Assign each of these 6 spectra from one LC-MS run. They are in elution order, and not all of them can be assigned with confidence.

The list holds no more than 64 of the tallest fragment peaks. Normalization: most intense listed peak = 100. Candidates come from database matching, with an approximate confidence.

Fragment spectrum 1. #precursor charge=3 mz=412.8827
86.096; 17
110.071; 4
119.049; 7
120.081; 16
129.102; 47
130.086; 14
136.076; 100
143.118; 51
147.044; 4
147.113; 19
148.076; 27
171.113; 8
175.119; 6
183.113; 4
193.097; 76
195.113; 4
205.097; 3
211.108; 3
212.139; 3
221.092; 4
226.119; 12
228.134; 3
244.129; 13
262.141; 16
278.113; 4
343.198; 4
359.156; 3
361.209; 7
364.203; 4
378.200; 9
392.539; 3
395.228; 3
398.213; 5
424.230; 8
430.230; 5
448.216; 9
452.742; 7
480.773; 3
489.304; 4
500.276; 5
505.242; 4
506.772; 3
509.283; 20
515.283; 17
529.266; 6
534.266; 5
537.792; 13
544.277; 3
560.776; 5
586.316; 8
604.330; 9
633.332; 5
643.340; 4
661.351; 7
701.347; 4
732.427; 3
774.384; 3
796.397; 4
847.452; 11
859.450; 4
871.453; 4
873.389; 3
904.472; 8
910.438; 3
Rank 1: VQVNYKGE[+57.0215]SR - 65% / VQVNYK[+57.0215]GESR - 5%
The fragments leave the site open.
Peak annotations (best match):
86.096; 17 n/a
110.071; 4 n/a
119.049; 7 n/a
120.081; 16 n/a
129.102; 47 n/a
130.086; 14 n/a
136.076; 100 Imm-Y
143.118; 51 n/a
147.044; 4 n/a
147.113; 19 n/a
148.076; 27 n/a
171.113; 8 n/a
175.119; 6 y(1)
183.113; 4 n/a
193.097; 76 n/a
195.113; 4 n/a
205.097; 3 n/a
211.108; 3 b(2)-NH3
212.139; 3 n/a
221.092; 4 n/a
226.119; 12 n/a
228.134; 3 b(2)
244.129; 13 n/a
262.141; 16 n/a
278.113; 4 n/a
343.198; 4 n/a
359.156; 3 n/a
361.209; 7 n/a
364.203; 4 n/a
378.200; 9 n/a
392.539; 3 n/a
395.228; 3 n/a
398.213; 5 n/a
424.230; 8 n/a
430.230; 5 n/a
448.216; 9 y(3)
452.742; 7 n/a
480.773; 3 n/a
489.304; 4 n/a
500.276; 5 n/a
505.242; 4 int(QVNY)
506.772; 3 n/a
509.283; 20 n/a
515.283; 17 n/a
529.266; 6 n/a
534.266; 5 n/a
537.792; 13 n/a
544.277; 3 n/a
560.776; 5 y(9)-NH3++
586.316; 8 n/a
604.330; 9 n/a
633.332; 5 y(5)
643.340; 4 n/a
661.351; 7 n/a
701.347; 4 n/a
732.427; 3 n/a
774.384; 3 n/a
796.397; 4 y(6)
847.452; 11 n/a
859.450; 4 n/a
871.453; 4 n/a
873.389; 3 n/a
904.472; 8 n/a
910.438; 3 y(7)

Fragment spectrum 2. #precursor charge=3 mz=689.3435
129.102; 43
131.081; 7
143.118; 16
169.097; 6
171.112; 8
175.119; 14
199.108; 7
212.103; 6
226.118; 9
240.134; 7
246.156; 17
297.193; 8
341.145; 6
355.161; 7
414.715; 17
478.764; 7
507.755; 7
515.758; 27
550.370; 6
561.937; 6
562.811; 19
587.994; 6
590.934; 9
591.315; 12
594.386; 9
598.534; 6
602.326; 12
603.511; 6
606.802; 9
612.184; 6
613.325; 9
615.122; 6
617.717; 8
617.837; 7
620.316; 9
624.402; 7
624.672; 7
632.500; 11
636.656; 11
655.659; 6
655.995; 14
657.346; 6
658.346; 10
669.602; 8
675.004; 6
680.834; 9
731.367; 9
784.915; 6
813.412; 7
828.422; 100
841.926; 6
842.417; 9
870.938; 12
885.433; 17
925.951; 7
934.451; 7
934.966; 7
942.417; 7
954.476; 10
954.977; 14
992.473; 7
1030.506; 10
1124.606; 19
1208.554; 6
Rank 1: [+57.0215]-TPQDAEKDPAKPEQVEAR - 45% / TPQD[+57.0215]AEKDPAKPEQVEAR - 10% / TPQDAE[+57.0215]KDPAKPEQVEAR - 10%
The fragments leave the site open.
Peak annotations (best match):
129.102; 43 n/a
131.081; 7 a(1)
143.118; 16 n/a
169.097; 6 n/a
171.112; 8 n/a
175.119; 14 y(1)
199.108; 7 n/a
212.103; 6 n/a
226.118; 9 n/a
240.134; 7 n/a
246.156; 17 y(2)
297.193; 8 int(PAK)
341.145; 6 int(PQD)
355.161; 7 int(PEQ)
414.715; 17 y(7)++
478.764; 7 y(8)++
507.755; 7 n/a
515.758; 27 n/a
550.370; 6 n/a
561.937; 6 n/a
562.811; 19 y(10)++
587.994; 6 n/a
590.934; 9 n/a
591.315; 12 n/a
594.386; 9 n/a
598.534; 6 n/a
602.326; 12 y(5)
603.511; 6 n/a
606.802; 9 n/a
612.184; 6 n/a
613.325; 9 n/a
615.122; 6 n/a
617.717; 8 n/a
617.837; 7 n/a
620.316; 9 y(11)++
624.402; 7 n/a
624.672; 7 n/a
632.500; 11 n/a
636.656; 11 y(17)+++
655.659; 6 n/a
655.995; 14 n/a
657.346; 6 n/a
658.346; 10 n/a
669.602; 8 n/a
675.004; 6 n/a
680.834; 9 n/a
731.367; 9 y(6)
784.915; 6 n/a
813.412; 7 n/a
828.422; 100 y(7)
841.926; 6 y(15)++
842.417; 9 n/a
870.938; 12 n/a
885.433; 17 n/a
925.951; 7 n/a
934.451; 7 n/a
934.966; 7 n/a
942.417; 7 b(8)
954.476; 10 y(17)++
954.977; 14 y(17)++ isotope
992.473; 7 n/a
1030.506; 10 n/a
1124.606; 19 y(10)
1208.554; 6 n/a

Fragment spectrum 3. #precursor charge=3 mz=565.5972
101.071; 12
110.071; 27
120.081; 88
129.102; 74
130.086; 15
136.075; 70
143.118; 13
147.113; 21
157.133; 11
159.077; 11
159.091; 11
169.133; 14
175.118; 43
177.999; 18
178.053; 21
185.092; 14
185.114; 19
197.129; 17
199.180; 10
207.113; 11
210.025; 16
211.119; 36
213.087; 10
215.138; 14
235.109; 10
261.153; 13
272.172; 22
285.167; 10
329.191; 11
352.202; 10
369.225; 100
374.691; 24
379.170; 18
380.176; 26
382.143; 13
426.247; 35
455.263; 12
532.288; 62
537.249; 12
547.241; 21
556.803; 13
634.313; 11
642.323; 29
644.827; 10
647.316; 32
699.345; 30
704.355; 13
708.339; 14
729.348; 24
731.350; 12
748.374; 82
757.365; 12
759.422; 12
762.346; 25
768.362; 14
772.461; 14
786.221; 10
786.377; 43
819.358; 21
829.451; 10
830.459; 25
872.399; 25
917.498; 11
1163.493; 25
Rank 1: ARPTTD[+57.0215]SFDDYPPR - 40% / [+57.0215]-ARPTTDSFDDYPPR - 25%
The fragments leave the site open.
Peak annotations (best match):
101.071; 12 n/a
110.071; 27 n/a
120.081; 88 Imm-F
129.102; 74 n/a
130.086; 15 n/a
136.075; 70 Imm-Y
143.118; 13 n/a
147.113; 21 n/a
157.133; 11 n/a
159.077; 11 n/a
159.091; 11 n/a
169.133; 14 n/a
175.118; 43 y(1)
177.999; 18 n/a
178.053; 21 n/a
185.092; 14 n/a
185.114; 19 y(3)++
197.129; 17 n/a
199.180; 10 n/a
207.113; 11 int(SF-CO)
210.025; 16 n/a
211.119; 36 b(2)-NH3
213.087; 10 n/a
215.138; 14 n/a
235.109; 10 int(SF)
261.153; 13 n/a
272.172; 22 y(2)
285.167; 10 n/a
329.191; 11 n/a
352.202; 10 y(3)-NH3
369.225; 100 y(3)
374.691; 24 n/a
379.170; 18 n/a
380.176; 26 n/a
382.143; 13 n/a
426.247; 35 b(4)
455.263; 12 n/a
532.288; 62 y(4)
537.249; 12 n/a
547.241; 21 n/a
556.803; 13 n/a
634.313; 11 n/a
642.323; 29 n/a
644.827; 10 n/a
647.316; 32 y(5)
699.345; 30 b(6)
704.355; 13 n/a
708.339; 14 n/a
729.348; 24 n/a
731.350; 12 n/a
748.374; 82 n/a
757.365; 12 n/a
759.422; 12 n/a
762.346; 25 y(6)
768.362; 14 b(7)-H2O
772.461; 14 n/a
786.221; 10 n/a
786.377; 43 b(7)
819.358; 21 n/a
829.451; 10 n/a
830.459; 25 n/a
872.399; 25 n/a
917.498; 11 n/a
1163.493; 25 b(10)

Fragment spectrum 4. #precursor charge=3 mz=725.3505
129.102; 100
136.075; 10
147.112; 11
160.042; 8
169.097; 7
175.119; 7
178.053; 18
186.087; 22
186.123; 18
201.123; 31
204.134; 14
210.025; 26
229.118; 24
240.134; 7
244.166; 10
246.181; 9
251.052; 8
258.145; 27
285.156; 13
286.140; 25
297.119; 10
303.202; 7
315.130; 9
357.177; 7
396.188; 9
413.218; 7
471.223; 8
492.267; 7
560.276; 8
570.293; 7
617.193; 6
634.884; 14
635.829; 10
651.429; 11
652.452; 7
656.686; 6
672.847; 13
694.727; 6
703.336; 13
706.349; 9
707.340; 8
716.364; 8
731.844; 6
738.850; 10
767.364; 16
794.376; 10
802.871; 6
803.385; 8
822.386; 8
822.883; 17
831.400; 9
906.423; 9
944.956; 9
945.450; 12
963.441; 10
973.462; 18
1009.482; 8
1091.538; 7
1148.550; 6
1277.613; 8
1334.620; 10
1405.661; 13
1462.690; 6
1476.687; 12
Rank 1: [+57.0215]-VEANVQAGAGEGKWEESEVK - 40% / VE[+57.0215]ANVQAGAGEGKWEESEVK - 15% / VEANVQAGAGEGKWEE[+57.0215]SEVK - 5% / VEANVQAGAGEGKWE[+57.0215]ESEVK - 5%
The fragments leave the site open.
Peak annotations (best match):
129.102; 100 a(1)
136.075; 10 n/a
147.112; 11 y(1)
160.042; 8 n/a
169.097; 7 n/a
175.119; 7 n/a
178.053; 18 n/a
186.087; 22 int(GAG)
186.123; 18 n/a
201.123; 31 n/a
204.134; 14 n/a
210.025; 26 n/a
229.118; 24 n/a
240.134; 7 n/a
244.166; 10 n/a
246.181; 9 y(2)
251.052; 8 n/a
258.145; 27 a(2)
285.156; 13 int(ANV)
286.140; 25 b(2)
297.119; 10 int(EAN-H2O)
303.202; 7 n/a
315.130; 9 int(EAN)
357.177; 7 b(3)
396.188; 9 n/a
413.218; 7 n/a
471.223; 8 b(4)
492.267; 7 n/a
560.276; 8 n/a
570.293; 7 b(5)
617.193; 6 n/a
634.884; 14 n/a
635.829; 10 n/a
651.429; 11 n/a
652.452; 7 n/a
656.686; 6 n/a
672.847; 13 n/a
694.727; 6 n/a
703.336; 13 y(13)++
706.349; 9 n/a
707.340; 8 n/a
716.364; 8 n/a
731.844; 6 n/a
738.850; 10 y(14)++
767.364; 16 n/a
794.376; 10 y(15)-NH3++
802.871; 6 y(15)++
803.385; 8 n/a
822.386; 8 n/a
822.883; 17 n/a
831.400; 9 n/a
906.423; 9 y(7)
944.956; 9 y(18)++
945.450; 12 y(18)++ isotope
963.441; 10 n/a
973.462; 18 n/a
1009.482; 8 y(19)++
1091.538; 7 y(9)
1148.550; 6 n/a
1277.613; 8 y(11)
1334.620; 10 n/a
1405.661; 13 y(13)
1462.690; 6 n/a
1476.687; 12 y(14)

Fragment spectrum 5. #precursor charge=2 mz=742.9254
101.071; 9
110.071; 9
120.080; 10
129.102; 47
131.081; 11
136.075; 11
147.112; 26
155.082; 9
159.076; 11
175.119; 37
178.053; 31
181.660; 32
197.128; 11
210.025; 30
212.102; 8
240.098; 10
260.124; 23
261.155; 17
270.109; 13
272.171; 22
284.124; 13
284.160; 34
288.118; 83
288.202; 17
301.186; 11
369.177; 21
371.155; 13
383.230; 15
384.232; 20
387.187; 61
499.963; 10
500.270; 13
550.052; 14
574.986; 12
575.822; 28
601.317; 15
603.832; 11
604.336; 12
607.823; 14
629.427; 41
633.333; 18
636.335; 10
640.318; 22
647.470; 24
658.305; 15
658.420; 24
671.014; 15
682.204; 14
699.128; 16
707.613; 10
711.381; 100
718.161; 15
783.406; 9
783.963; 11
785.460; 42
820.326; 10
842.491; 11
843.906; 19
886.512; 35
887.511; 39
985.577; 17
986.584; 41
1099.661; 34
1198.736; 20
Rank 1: [+57.0215]-TEVLVTPAGVASKR - 75% / TE[+57.0215]VLVTPAGVASKR - 10%
The fragments leave the site open.
Peak annotations (best match):
101.071; 9 n/a
110.071; 9 n/a
120.080; 10 n/a
129.102; 47 n/a
131.081; 11 a(1)
136.075; 11 n/a
147.112; 26 n/a
155.082; 9 n/a
159.076; 11 b(1)
175.119; 37 y(1)
178.053; 31 n/a
181.660; 32 n/a
197.128; 11 n/a
210.025; 30 n/a
212.102; 8 n/a
240.098; 10 n/a
260.124; 23 a(2)
261.155; 17 n/a
270.109; 13 b(2)-H2O
272.171; 22 n/a
284.124; 13 n/a
284.160; 34 n/a
288.118; 83 b(2)
288.202; 17 n/a
301.186; 11 n/a
369.177; 21 b(3)-H2O
371.155; 13 n/a
383.230; 15 n/a
384.232; 20 y(8)-H2O++
387.187; 61 b(3)
499.963; 10 n/a
500.270; 13 b(4)
550.052; 14 n/a
574.986; 12 n/a
575.822; 28 n/a
601.317; 15 n/a
603.832; 11 n/a
604.336; 12 n/a
607.823; 14 n/a
629.427; 41 n/a
633.333; 18 n/a
636.335; 10 n/a
640.318; 22 n/a
647.470; 24 n/a
658.305; 15 n/a
658.420; 24 n/a
671.014; 15 n/a
682.204; 14 n/a
699.128; 16 n/a
707.613; 10 n/a
711.381; 100 n/a
718.161; 15 n/a
783.406; 9 n/a
783.963; 11 n/a
785.460; 42 y(8)
820.326; 10 n/a
842.491; 11 n/a
843.906; 19 n/a
886.512; 35 y(9)
887.511; 39 n/a
985.577; 17 y(10)
986.584; 41 n/a
1099.661; 34 n/a
1198.736; 20 n/a

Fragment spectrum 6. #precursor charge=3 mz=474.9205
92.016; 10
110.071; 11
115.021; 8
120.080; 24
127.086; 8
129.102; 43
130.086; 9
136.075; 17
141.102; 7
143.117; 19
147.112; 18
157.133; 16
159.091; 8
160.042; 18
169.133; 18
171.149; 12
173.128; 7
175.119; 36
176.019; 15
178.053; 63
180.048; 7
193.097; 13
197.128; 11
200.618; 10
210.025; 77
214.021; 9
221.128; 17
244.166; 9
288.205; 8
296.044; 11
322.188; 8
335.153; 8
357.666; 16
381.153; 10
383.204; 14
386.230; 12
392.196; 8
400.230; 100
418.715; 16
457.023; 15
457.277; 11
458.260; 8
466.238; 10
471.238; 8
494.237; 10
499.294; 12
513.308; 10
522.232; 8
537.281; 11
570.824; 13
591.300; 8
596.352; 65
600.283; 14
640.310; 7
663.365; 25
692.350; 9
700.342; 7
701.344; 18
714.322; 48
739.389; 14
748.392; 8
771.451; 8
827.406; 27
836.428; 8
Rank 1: [+57.0215]-YLHENLPVPQR - 40% / YLH[+57.0215]ENLPVPQR - 30%
The fragments leave the site open.
Peak annotations (best match):
92.016; 10 n/a
110.071; 11 Imm-H
115.021; 8 n/a
120.080; 24 n/a
127.086; 8 n/a
129.102; 43 n/a
130.086; 9 n/a
136.075; 17 Imm-Y
141.102; 7 n/a
143.117; 19 n/a
147.112; 18 n/a
157.133; 16 n/a
159.091; 8 n/a
160.042; 18 n/a
169.133; 18 n/a
171.149; 12 n/a
173.128; 7 n/a
175.119; 36 y(1)
176.019; 15 n/a
178.053; 63 n/a
180.048; 7 n/a
193.097; 13 a(1)
197.128; 11 n/a
200.618; 10 y(3)++
210.025; 77 n/a
214.021; 9 n/a
221.128; 17 n/a
244.166; 9 n/a
288.205; 8 n/a
296.044; 11 n/a
322.188; 8 n/a
335.153; 8 n/a
357.666; 16 b(5)++
381.153; 10 int(HEN)
383.204; 14 y(3)-NH3
386.230; 12 n/a
392.196; 8 n/a
400.230; 100 y(3)
418.715; 16 n/a
457.023; 15 n/a
457.277; 11 n/a
458.260; 8 n/a
466.238; 10 n/a
471.238; 8 b(3)
494.237; 10 int(LHEN)
499.294; 12 y(4)
513.308; 10 n/a
522.232; 8 n/a
537.281; 11 n/a
570.824; 13 n/a
591.300; 8 n/a
596.352; 65 y(5)
600.283; 14 b(4)
640.310; 7 n/a
663.365; 25 n/a
692.350; 9 n/a
700.342; 7 n/a
701.344; 18 n/a
714.322; 48 b(5)
739.389; 14 n/a
748.392; 8 n/a
771.451; 8 n/a
827.406; 27 b(6)
836.428; 8 n/a

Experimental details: This sample is of Mus musculus origin. Sample details: material: keratinocytes; genotype: Cre-inducible TurboID-MAP3K1 transgenic. The proteins were cleaved with trypsin. Recorded with HCD fragmentation (instrument: Orbitrap Eclipse).